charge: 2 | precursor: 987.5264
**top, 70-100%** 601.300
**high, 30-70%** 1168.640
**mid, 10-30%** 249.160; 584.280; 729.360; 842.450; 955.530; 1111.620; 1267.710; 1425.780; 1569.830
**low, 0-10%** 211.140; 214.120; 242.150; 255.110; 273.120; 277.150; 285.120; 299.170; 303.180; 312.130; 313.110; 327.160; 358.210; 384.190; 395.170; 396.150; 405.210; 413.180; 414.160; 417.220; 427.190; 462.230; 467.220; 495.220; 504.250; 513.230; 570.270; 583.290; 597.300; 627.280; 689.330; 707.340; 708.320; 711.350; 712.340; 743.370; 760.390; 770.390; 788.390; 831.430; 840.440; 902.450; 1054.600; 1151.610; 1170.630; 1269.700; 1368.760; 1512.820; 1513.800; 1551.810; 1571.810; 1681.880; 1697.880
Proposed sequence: YLQGSGTVGGVLLQPSNQR
How sure: almost certain, 99%
Molecular formula: C85H140N26O28 | Mass error: +2.6 ppm | Precursor neutral mass: 1973.038 Da | Residues the ladder does not order: Y1-L2, Q18-R19
Annotation: [(601.300, "y5"), (1168.640, "y11"), (729.360, "y6"), (955.530, "y8"), (1569.830, "y16"), (842.450, "y7"), (249.160, "a2"), (1267.710, "y12"), (1425.780, "y14"), (1111.620, "y10"), (584.280, "y5-NH3"), (277.150, "b2"), (1368.760, "y13"), (1512.820, "y15"), (712.340, "y6-NH3"), (405.210, "b3"), (689.330, "b7-H2O"), (1054.600, "y9"), (504.250, "y4"), (840.440, "y17-H2O(2+)"), (711.350, "y6-H2O"), (303.180, "y2"), (242.150, "internal-LQ"), (788.390, "b8-H2O"), (417.220, "y3"), (299.170, "internal-LQG"), (1551.810, "y16-H2O"), (1697.880, "y17"), (1151.610, "y11-NH3"), (255.110, "internal-QGS-H2O"), (273.120, "internal-QGS"), (583.290, "y5-H2O"), (707.340, "b7"), (902.450, "b10-H2O"), (214.120, "internal-VGG"), (462.230, "b4"), (427.190, "internal-QPSN")]

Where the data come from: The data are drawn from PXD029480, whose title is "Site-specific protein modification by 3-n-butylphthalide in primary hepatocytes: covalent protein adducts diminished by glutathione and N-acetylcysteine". The origin of the sample is Rattus norvegicus. Enzyme: trypsin. Which instrument? Q Exactive HF-X.